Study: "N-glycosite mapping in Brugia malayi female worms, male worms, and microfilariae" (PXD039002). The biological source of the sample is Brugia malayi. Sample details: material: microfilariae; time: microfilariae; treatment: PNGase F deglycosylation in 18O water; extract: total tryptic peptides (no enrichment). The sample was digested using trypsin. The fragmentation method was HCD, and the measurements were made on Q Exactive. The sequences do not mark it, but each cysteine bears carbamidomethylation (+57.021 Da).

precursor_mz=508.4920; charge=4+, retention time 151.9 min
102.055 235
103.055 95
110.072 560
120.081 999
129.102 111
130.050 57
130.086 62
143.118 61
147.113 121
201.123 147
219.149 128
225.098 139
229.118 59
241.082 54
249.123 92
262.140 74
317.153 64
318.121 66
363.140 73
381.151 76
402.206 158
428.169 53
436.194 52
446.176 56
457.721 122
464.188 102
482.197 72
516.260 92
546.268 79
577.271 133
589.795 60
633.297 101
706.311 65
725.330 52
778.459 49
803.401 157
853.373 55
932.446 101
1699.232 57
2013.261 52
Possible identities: {"ENHTLEEFVEGLSHFDK": "high"}
Calculated mass: 2029.9381 Da; Explained intensity: 81%; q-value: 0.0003
Fragment ions:
m/z 102.055: a1
m/z 110.072: immonium H
m/z 120.081: immonium F
m/z 129.102: y1-H2O
m/z 130.086: y1-NH3
m/z 147.113: y1
m/z 201.123: int LS
m/z 225.098: int SH
m/z 229.118: int VE
m/z 262.140: y2
m/z 317.153: y5 2+
m/z 363.140: b3-H2O
m/z 381.151: b3
m/z 402.206: y7 2+
m/z 457.721: y8-H2O 2+
m/z 464.188: b4-H2O
m/z 482.197: b4
m/z 516.260: y9 2+
m/z 546.268: y4
m/z 577.271: b5-H2O
m/z 589.795: y10 2+
m/z 633.297: y5
m/z 706.311: b6-H2O
m/z 803.401: y7
m/z 853.373: b7
m/z 932.446: y8